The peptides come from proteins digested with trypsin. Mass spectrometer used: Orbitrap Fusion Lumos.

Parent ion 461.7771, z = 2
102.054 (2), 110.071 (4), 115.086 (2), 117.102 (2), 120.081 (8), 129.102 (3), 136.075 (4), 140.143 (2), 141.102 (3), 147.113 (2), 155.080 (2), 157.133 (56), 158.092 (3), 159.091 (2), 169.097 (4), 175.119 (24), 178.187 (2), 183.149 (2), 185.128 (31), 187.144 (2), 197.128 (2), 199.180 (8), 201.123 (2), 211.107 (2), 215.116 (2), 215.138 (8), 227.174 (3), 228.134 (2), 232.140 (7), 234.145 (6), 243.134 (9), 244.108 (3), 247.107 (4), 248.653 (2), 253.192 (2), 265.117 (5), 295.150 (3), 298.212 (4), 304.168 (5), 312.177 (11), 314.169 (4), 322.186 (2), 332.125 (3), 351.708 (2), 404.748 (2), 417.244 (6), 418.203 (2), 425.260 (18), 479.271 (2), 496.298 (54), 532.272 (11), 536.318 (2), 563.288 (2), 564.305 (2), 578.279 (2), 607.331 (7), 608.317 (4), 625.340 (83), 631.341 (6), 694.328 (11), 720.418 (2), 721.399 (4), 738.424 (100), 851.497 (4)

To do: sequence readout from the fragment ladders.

Precursor at m/z 461.7771 and 2+, hence neutral mass 921.540 Da.

Beginning at water plus a proton (19.018), read the y ions from the C-terminus:
y1 175.119: +156.101 = R
y2 312.177: +137.058 = H
y3 425.260: +113.083 = L/I
y4 496.298: +71.038 = A
y5 625.340: +129.042 = E
y6 738.424: +113.084 = L/I
The gap from the last y ion to the whole peptide (MH+) is 184.12, which corresponds to maybe A + L/I; order not shown

b series, read from the N-terminus, beginning at a proton (1.007):
b2 185.128: +184.121 = maybe A + L/I; order not shown
b3 298.212: +113.084 = L/I

What the steps support is [gap 184.121]LEALHR; they leave the rest open. L stands for leucine or isoleucine, which have the same mass.

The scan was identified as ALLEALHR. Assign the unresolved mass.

184.121 Da is AL, whose residues add up to 184.121.
The whole peptide comes to 921.540 Da, against 921.540 measured.

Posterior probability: 0.99
Annotated peaks:
102.054: imm E
110.071: imm H
157.133: a2
158.092: y1-NH3
175.119: y1
185.128: b2
199.180: int(LL-CO)
215.138: int(LE-CO)
227.174: int(LL)
243.134: int(LE)
248.653: y4++
295.150: y2-NH3
298.212: b3
304.168: y5-H2O++
312.177: y2
314.169: int(LEA)
322.186: int(ALH)
425.260: y3
479.271: y4-NH3
496.298: y4
607.331: y5-H2O
608.317: y5-NH3
625.340: y5
720.418: y6-H2O
721.399: y6-NH3
738.424: y6